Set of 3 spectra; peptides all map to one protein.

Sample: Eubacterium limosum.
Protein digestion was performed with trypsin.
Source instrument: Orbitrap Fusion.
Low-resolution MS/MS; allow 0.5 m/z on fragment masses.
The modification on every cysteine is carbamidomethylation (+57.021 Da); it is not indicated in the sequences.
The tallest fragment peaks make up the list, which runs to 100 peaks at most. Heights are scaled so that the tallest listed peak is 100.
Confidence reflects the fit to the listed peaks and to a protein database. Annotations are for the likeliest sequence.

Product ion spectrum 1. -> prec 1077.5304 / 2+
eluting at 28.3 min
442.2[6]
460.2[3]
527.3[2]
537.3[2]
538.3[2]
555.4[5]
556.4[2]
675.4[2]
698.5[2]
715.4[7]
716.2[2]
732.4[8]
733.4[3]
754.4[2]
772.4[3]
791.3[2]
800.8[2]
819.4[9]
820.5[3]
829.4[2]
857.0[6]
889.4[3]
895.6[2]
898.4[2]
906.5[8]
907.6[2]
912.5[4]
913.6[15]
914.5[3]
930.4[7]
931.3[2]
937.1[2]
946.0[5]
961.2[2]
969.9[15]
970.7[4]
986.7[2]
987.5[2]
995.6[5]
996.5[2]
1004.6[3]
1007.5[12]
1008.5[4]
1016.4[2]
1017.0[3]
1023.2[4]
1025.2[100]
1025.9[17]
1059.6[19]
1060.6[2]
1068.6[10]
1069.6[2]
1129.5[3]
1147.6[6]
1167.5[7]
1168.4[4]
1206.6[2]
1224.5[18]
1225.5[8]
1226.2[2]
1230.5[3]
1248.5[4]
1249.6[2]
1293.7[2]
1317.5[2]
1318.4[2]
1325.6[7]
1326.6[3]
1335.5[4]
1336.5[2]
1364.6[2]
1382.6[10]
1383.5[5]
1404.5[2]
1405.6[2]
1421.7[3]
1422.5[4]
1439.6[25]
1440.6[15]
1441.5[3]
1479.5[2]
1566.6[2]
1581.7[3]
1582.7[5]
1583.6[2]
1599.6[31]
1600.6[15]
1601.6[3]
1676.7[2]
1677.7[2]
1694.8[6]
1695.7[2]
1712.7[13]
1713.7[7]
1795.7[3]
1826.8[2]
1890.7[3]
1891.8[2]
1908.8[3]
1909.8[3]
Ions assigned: y4 (460.2), y6 (675.4), y7 (732.4), y8 (819.4), y9 (906.5), y10 (1007.5), y11 (1167.5), y12 (1224.5), y13 (1325.6), y14 (1382.6), y15 (1439.6), y16 (1599.6), y17 (1712.7), y17²⁺ (857.0), y18²⁺ (913.6), y19²⁺ (969.9), b5 (555.4), b7 (772.4), b8 (829.4), b9 (930.4), b10 (987.5), b11 (1147.6), b12 (1248.5), b13 (1335.5), b14 (1422.5), b15 (1479.5), b16 (1566.6), b18 (1795.7), b19 (1908.8), y9-NH3 (889.4), y12-H2O (1206.6), y14-H2O (1364.6), y15-H2O (1421.7), y16-H2O (1581.7), y16-NH3 (1582.7), y20-H2O²⁺ (1025.2), b5-H2O (537.3), b7-H2O (754.4), b9-H2O (912.5), b11-H2O (1129.5), b12-H2O (1230.5), b13-H2O (1317.5), b14-H2O (1404.5), b17-H2O (1676.7), b19-H2O (1890.7), prec-H2O²⁺ (1068.6), b5 13C (556.4), y7 13C (733.4), y8 13C (820.5), y9 13C (907.6), b9 13C (931.3), y10 13C (1008.5), y11 13C (1168.4), y12 13C (1225.5), b12 13C (1249.6), b13-H2O 13C (1318.4), y13 13C (1326.6), b13 13C (1336.5), y14 13C (1383.5), y15 13C (1440.6), y16-NH3 13C (1583.6), y16 13C (1600.6), y17 13C (1713.7), b19 13C (1909.8)
Match: SQILLCGGTGCTSSGSQTLVK
Probability correct: 0.99

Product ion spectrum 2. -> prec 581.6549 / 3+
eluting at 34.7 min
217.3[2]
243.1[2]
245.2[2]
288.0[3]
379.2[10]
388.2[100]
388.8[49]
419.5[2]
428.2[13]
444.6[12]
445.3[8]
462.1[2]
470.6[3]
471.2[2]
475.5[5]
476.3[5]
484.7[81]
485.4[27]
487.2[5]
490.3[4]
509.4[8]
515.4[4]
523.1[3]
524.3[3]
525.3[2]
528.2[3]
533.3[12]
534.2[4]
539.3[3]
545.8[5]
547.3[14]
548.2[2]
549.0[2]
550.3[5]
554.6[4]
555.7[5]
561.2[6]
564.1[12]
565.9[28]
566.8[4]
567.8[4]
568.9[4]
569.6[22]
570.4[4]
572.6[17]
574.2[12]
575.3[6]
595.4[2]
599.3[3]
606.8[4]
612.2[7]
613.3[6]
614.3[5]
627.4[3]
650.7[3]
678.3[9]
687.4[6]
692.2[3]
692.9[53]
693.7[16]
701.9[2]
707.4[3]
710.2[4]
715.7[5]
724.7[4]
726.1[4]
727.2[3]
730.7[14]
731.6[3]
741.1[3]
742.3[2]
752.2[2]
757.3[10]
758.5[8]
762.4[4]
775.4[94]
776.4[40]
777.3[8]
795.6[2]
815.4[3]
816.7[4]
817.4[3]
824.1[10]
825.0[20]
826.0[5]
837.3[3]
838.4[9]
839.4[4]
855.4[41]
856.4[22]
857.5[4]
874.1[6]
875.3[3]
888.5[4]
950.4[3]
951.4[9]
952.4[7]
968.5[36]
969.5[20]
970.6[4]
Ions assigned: y4 (490.3), y5 (547.3), y6 (678.3), y7 (775.4), y7²⁺ (388.2), y8 (888.5), y8²⁺ (444.6), y9²⁺ (509.4), y10²⁺ (565.9), b8 (855.4), b8²⁺ (428.2), b9 (968.5), b9²⁺ (484.7), b10²⁺ (533.3), y7-H2O (757.3), y5 13C (548.2), y7 13C (776.4), b8 13C (856.4), b9 13C (969.5)
Match: INNTGLLEIPMGTTLR
Probability correct: 0.99

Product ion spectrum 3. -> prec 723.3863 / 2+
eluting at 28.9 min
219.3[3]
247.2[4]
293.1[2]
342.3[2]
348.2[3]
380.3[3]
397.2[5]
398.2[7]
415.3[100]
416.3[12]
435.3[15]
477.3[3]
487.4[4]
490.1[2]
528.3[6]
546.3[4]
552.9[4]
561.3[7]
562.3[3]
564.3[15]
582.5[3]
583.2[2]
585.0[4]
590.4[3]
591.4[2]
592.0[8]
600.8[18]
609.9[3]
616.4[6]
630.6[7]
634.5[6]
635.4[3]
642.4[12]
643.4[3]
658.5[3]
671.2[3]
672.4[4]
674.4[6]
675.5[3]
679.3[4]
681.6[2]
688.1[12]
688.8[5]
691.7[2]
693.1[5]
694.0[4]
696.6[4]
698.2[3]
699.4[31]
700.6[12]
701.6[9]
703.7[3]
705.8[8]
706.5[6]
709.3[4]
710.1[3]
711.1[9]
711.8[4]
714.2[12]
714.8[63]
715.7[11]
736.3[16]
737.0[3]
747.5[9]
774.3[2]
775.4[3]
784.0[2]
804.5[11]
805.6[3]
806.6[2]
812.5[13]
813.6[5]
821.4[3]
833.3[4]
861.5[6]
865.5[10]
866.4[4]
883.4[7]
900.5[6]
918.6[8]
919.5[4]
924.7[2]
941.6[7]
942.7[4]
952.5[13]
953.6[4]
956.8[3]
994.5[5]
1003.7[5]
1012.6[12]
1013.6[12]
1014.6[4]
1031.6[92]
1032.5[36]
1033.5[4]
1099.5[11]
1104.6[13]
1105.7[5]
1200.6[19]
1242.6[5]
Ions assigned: y4 (415.3), y5 (528.3), y7 (642.4), y8 (699.4), y9 (812.5), y10 (941.6), y11 (1104.6), b3 (342.3), b5 (634.5), b6 (747.5), b7 (804.5), b8 (861.5), b9 (918.6), b10 (1031.6), b12 (1242.6), y4-H2O (397.2), y4-NH3 (398.2), y12-NH3 (1200.6), b4-H2O (487.4), b5-H2O (616.4), b9-H2O (900.5), a4 (477.3), prec-H2O²⁺ (714.8), y4 13C (416.3), b5 13C (635.4), y7 13C (643.4), y8 13C (700.6), b7 13C (805.6), y9 13C (813.6), b9 13C (919.5), y10 13C (942.7), b10 13C (1032.5), y11 13C (1105.7)
Match: EVIYEIGGGIPNGK
Probability correct: 0.99

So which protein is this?
NADH dehydrogenase (B2M23_11930, A0AAC9QUJ7).

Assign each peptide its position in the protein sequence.
SQILLCGGTGCTSSGSQTLVK (6-26), INNTGLLEIPMGTTLR (362-377), EVIYEIGGGIPNGK (378-391).

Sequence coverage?
51 of the 599 residues, or 9%.